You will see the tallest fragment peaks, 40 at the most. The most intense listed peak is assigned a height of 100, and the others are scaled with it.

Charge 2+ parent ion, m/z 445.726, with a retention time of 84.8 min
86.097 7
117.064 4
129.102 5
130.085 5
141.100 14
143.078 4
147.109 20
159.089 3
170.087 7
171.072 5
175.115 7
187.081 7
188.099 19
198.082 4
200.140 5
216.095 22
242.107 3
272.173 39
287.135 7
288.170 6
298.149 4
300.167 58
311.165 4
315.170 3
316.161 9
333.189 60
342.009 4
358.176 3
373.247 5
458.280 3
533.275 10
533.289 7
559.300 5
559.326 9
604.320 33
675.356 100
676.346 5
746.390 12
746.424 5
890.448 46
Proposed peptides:
1. [+57.0215]-SAAAC[+57.0215]VVR	strong
Modified residues: carbamidomethylation on the N-terminus and carbamidomethylation on C5; Elemental formula: C35H63N13O12S; Calculated mass: 889.4440 Da; Protein: Aconitate hydratase B (acnB, P56418); Protein positions: 594-601; Protein's organism: Helicobacter pylori; Measured neutral mass: 889.437 Da; Order not shown by the fragments: none
Fragment ions: 117.064 is a1, 175.115 is y1, 188.099 is a2, 198.082 is b2-H2O, 216.095 is b2, 287.135 is b3, 358.176 is b4, 373.247 is y3, 533.289 is y4, 604.320 is y5, 675.356 is y6, 746.390 is y7, 890.448 is prec

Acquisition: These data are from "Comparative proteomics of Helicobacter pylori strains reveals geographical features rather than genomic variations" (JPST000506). Sample conditions: organism: Helicobacter pylori. Enzyme: trypsin.